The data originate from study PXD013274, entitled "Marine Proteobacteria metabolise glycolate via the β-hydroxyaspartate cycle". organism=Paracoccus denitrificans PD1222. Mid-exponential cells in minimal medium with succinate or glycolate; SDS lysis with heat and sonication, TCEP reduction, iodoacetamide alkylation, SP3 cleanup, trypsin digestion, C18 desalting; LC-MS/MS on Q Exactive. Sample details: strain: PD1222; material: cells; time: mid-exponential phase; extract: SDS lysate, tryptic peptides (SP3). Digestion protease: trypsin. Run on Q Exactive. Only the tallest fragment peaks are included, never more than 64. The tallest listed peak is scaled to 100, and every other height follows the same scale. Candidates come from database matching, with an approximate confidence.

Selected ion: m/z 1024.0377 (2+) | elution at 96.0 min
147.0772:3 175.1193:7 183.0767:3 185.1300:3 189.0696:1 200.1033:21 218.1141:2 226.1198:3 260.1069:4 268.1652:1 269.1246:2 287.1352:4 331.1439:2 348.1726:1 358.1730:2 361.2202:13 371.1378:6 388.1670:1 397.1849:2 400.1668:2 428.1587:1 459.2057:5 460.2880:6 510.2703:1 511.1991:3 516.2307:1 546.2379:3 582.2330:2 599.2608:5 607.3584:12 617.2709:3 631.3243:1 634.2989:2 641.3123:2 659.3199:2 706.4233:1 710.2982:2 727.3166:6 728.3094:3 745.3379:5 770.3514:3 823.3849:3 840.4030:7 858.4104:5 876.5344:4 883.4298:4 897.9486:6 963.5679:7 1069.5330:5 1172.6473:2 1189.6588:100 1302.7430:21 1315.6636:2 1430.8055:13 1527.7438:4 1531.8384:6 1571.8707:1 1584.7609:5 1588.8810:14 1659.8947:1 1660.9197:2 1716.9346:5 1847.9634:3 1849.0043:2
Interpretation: AQMGAGTQLPESGLVFVSVR [firm, 99%]
Explained intensity: 81%
From protein: Carbamoyl phosphate synthase large chain (carB, A1B380)
Residues: 971-990
Species: Paracoccus denitrificans
Neutral mass: 2046.061 Da
Ions assigned:
| m/z | ion |
|---|---|
| 1189.6588 | y11 |
| 1302.7430 | y12 |
| 200.1033 | b2 |
| 1588.8810 | y15 |
| 361.2202 | y3 |
| 1430.8055 | y13 |
| 607.3584 | y5 |
| 840.4030 | b9-H2O |
| 175.1193 | y1 |
| 963.5679 | y9 |
| 371.1378 | b4-NH3 |
| 1531.8384 | y14 |
| 460.2880 | y4 |
| 727.3166 | b8-H2O |
| 858.4104 | b9 |
| 745.3379 | b8 |
| 599.2608 | b7-H2O |
| 459.2057 | b5 |
| 1716.9346 | y17 |
| 876.5344 | y8 |
| 287.1352 | internal-GTQ |
| 260.1069 | internal-QM |
| 1847.9634 | y18 |
| 617.2709 | b7 |
| 728.3094 | b8-NH3 |
| 183.0767 | b2-NH3 |
| 269.1246 | internal-GTQ-H2O |
| 358.1730 | internal-AGTQ |
| 331.1439 | b3 |
| 1172.6473 | y11-NH3 |
| 388.1670 | b4 |
| 516.2307 | b6 |
| 1659.8947 | y16 |
| 189.0696 | internal-MG |
| 1571.8707 | y15-NH3 |
| 706.4233 | y6 |